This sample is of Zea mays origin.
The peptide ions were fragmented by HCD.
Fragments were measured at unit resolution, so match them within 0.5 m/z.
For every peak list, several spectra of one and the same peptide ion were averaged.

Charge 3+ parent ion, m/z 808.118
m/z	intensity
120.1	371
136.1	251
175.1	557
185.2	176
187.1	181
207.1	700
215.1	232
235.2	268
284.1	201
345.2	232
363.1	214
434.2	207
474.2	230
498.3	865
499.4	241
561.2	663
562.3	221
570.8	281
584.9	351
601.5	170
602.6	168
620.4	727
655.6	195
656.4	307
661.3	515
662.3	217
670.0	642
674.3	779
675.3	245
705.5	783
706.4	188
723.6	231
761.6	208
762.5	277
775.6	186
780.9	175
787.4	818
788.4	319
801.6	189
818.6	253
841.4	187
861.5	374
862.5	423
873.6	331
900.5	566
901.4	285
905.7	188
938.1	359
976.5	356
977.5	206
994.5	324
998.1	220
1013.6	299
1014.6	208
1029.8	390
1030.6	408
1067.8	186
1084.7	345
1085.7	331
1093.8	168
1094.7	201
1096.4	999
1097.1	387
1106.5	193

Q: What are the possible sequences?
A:
#1 AC[Carbamidomethyl]GGGGGLRPWVAVALLLLSEVAR (secure)

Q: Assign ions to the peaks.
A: y1+ (175.1) | y3+ (345.2) | y4+ (474.2) | y5+ (561.2) | y5+ iso1 (562.3) | b12++ (584.9) | b13++ (620.4) | b14++ (670.0) | y6+ (674.3) | y6+ iso1 (675.3) | b15++ (705.5) | y14-H2O++ or b16++ (761.6) | y7+ (787.4) | y7+ iso1 (788.4) | b17++ (818.6) | y8+ (900.5) | y8+ iso1 (901.4) | y9+ (1013.6) | y9+ iso1 (1014.6) | y21++ (1067.8) | y10+ (1084.7) | y22++ (1096.4)

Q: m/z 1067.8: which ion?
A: The ion observed at m/z 1067.8 is y21++. It represents the last 21 residues (GGGGLRPWVAVALLLLSEVAR), charge 2+.